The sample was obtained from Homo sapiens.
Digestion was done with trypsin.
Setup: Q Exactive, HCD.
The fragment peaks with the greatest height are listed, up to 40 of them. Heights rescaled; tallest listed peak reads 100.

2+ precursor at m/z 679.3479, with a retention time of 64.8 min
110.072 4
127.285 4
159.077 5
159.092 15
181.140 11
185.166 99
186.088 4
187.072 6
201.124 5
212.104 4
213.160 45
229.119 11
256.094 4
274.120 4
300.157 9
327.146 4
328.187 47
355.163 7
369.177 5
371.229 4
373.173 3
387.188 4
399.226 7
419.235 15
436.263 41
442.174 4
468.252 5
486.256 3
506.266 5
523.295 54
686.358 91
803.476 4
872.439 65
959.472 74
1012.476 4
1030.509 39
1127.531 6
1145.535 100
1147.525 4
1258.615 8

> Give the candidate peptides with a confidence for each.
* VLDASWYSPGTR(+6) | firm

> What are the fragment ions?
AS internal = 159.077, imm W = 159.092, y1 = 181.140, a2 = 185.166, DA internal = 187.072, LD-CO internal = 201.124, b2 = 213.160, LD internal = 229.119, SW internal = 274.120, LDA internal = 300.157, b3 = 328.187, a4 = 371.229, LDAS internal = 387.188, b4 = 399.226, y4-NH3 = 419.235, y4 = 436.263, b5-H2O = 468.252, b5 = 486.256, y5-NH3 = 506.266, y5 = 523.295, y6 = 686.358, y7 = 872.439, y8 = 959.472, y9 = 1030.509, y10-H2O = 1127.531, y10 = 1145.535, y11 = 1258.615

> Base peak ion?
You are looking at y10 at m/z 1145.535, which corresponds to the last 10 residues (DASWYSPGTR), charge 1+.

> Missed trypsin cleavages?
Zero missed sites.

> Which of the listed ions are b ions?
b2, b3, b4 and b5.